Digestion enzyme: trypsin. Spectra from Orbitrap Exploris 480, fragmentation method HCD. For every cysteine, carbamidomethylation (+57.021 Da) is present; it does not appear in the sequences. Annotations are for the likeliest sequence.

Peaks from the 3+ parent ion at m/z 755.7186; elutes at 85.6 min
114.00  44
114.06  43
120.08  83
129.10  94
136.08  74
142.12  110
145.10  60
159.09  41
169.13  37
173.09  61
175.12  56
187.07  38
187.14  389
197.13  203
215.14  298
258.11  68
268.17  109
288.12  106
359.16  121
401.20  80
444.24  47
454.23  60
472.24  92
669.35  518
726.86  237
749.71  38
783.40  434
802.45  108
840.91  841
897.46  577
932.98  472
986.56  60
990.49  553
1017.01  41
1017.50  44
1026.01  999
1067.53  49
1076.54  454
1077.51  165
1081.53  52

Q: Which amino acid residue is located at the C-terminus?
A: Arginine (R)

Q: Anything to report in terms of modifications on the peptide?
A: No, nothing to report.

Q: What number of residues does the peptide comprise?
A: Peptide length = 21 residues.

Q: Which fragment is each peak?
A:
175.12	y1
802.45	y7
669.35	y12^2
726.86	y13^2
783.40	y14^2
840.91	y15^2
897.46	y16^2
932.98	y17^2
990.49	y18^2
1026.01	y19^2
1076.54	y20^2
215.14	b2
401.20	b4
472.24	b5
1017.01	y19-18^2
1017.50	y19-17^2
1067.53	y20-18^2
197.13	b2-18
268.17	b3-18
454.23	b5-18
187.14	a2
444.24	a5
749.71	p-18^3
145.10	int(TA-28)
173.09	int(TA)
187.07	int(AD)
258.11	int(ADA)
288.12	int(TAD)
359.16	int(TADA)
136.08	imm(Y)

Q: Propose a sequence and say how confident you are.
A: ITADALDLDGYTVDEALASRR (prob. 99%)

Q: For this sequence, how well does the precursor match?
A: The expected m/z is 755.7168, making the error +2.4 ppm.

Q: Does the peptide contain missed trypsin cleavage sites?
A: 1 skipped, after R20.

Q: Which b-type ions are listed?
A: b2, b4 and b5.

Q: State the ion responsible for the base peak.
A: m/z 1026.01 is due to y19^2, that is, the last 19 residues (ADALDLDGYTVDEALASRR), charge 2+.